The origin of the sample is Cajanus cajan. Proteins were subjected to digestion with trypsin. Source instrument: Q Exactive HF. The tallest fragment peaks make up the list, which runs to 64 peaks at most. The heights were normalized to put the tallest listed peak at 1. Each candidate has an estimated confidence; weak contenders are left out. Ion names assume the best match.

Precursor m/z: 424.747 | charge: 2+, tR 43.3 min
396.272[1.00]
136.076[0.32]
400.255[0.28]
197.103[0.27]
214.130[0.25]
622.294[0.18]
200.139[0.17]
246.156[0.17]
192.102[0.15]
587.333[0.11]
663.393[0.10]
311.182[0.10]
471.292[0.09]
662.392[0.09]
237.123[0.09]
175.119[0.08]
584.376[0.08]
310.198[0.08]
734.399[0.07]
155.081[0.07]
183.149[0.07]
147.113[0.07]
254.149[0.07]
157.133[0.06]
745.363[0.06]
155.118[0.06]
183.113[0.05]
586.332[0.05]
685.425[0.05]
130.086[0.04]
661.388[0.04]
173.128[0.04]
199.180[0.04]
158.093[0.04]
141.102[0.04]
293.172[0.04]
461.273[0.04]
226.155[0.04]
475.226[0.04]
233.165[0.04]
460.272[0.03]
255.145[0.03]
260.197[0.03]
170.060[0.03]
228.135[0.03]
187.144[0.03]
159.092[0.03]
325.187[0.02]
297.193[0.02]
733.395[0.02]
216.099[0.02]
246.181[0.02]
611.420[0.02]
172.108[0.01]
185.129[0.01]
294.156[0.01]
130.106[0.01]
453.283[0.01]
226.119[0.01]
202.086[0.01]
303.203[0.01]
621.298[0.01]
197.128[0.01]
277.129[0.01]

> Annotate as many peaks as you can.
{"y1-NH3": 130.086, "imm Y": 136.076, "y1": 147.113, "internal APG": 226.119, "a2": 237.123, "y2": 246.181, "internal PGV": 254.149, "y3": 303.203, "internal APGV": 325.187, "y4": 400.255, "y5": 471.292, "y6": 584.376, "y7": 685.425}

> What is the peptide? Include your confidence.
YTIAPGVK, probability 99%

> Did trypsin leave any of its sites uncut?
Missed cleavages: none.

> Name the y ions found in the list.
y1, y2, y3, y4, y5, y6 and y7.